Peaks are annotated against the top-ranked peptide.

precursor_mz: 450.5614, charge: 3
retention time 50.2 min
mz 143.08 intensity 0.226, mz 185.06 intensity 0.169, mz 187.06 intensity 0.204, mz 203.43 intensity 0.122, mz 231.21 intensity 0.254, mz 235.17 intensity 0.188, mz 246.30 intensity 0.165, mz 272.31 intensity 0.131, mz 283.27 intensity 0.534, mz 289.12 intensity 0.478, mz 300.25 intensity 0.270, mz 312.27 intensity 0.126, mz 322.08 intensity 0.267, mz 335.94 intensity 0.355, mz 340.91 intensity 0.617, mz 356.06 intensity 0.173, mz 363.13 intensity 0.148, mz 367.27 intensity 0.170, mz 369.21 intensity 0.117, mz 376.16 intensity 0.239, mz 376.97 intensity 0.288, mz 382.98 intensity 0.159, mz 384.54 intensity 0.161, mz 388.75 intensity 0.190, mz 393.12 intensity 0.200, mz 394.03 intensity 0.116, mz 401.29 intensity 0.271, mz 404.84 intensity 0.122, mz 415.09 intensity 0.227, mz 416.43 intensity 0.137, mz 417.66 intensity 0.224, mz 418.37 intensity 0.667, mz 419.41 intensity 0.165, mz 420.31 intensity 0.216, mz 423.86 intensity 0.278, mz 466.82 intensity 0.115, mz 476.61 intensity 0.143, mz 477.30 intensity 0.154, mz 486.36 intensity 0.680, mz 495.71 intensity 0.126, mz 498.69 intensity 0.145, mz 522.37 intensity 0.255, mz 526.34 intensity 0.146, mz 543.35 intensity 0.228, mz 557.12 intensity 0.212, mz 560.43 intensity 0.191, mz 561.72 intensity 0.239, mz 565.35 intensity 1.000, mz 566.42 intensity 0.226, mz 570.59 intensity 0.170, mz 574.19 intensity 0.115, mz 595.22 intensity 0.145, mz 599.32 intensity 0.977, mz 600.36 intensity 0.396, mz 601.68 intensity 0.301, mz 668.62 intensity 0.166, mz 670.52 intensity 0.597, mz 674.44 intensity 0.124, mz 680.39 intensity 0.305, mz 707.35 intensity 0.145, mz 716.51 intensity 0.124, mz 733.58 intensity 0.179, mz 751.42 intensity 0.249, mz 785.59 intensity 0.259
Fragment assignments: 289.12 [y2]; 418.37 [y3]; 565.35 [y4]; 283.27 [y4++]; 680.39 [y5]; 340.91 [y5++]; 751.42 [y6]; 376.16 [y6++]; 486.36 [b4]; 599.32 [b5]; 300.25 [b5++]; 670.52 [b6]; 335.94 [b6++]; 785.59 [b7]; 466.82 [b8++]; 401.29 [y3-NH3]; 419.41 [y3 iso1]; 566.42 [y4 iso1]; 600.36 [b5 iso1]
Rank 1: KEDILADFENR [0.99]
Molecular formula: C58H92N16O21 | Calculated mass: 1348.6623 Da | Precursor error: +0.1 ppm | Bonds covered: 6 of 10 | From protein: Dynein axonemal intermediate chain 3 (DNAI3, A0A8D1YB76) | Organism: Sus scrofa | Precursor neutral mass: 1348.662 Da

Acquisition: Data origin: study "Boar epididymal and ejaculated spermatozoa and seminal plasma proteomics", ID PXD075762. The sample is from Sus scrofa domesticus. The study characterises the proteomes of boar epididymal spermatozoa, ejaculated spermatozoa and seminal plasma to identify seminal plasma proteins bound to ejaculated sperm. Pooled samples from several boars were separated by SDS-PAGE into 20 gel bands each, and each band was analysed by nanoLC-MS/MS, in technical triplicate for the sperm samples. Experimental condition: strain: Pietrain; material: ejaculated spermatozoa; health: mature fertile; fraction: gel band 3; extract: SDS extraction, SDS-PAGE in-gel tryptic digest. The peptides come from proteins digested with trypsin. Note that the data were acquired on LTQ Orbitrap Velos with CID fragmentation. Fragment masses are of low resolution, good to about 0.5 m/z.